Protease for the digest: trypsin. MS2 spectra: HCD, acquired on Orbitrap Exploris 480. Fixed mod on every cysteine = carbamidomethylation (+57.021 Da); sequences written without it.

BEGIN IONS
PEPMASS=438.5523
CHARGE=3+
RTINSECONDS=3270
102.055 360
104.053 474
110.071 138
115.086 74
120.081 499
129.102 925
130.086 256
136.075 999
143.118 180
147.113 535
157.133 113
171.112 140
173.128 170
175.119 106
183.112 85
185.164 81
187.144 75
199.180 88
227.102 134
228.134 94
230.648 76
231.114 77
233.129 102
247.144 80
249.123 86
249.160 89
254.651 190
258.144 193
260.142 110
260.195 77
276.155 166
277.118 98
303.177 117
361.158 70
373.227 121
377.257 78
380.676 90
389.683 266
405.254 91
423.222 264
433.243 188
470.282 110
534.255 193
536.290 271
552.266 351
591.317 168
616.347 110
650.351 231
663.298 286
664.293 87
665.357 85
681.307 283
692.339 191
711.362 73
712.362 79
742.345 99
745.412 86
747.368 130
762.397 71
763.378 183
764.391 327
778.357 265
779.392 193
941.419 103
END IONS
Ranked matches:
1. MKIYPEEFEK	confident
PTMs: none
Chemical formula: C61H92N12O18S
Monoisotopic mass: 1312.6373 Da
Explained intensity: 60%
Bonds covered: 8 of 9
Residues the ladder does not order: M1-K2
Peaks accounted for: 102.055: immonium E | 104.053: immonium M | 120.081: immonium F | 129.102: y1-H2O | 130.086: y1-NH3 | 136.075: immonium Y | 147.113: y1 | 227.102: PE internal | 249.123: EF-CO internal | 258.144: y2-H2O | 260.142: b2 | 276.155: y2 | 277.118: EF internal | 373.227: b3 | 380.676: y6-H2O^2+ | 389.683: y6^2+ | 423.222: y3 | 534.255: y4-H2O | 536.290: b4 | 552.266: y4 | 663.298: y5-H2O | 681.307: y5 | 778.357: y6 | 941.419: y7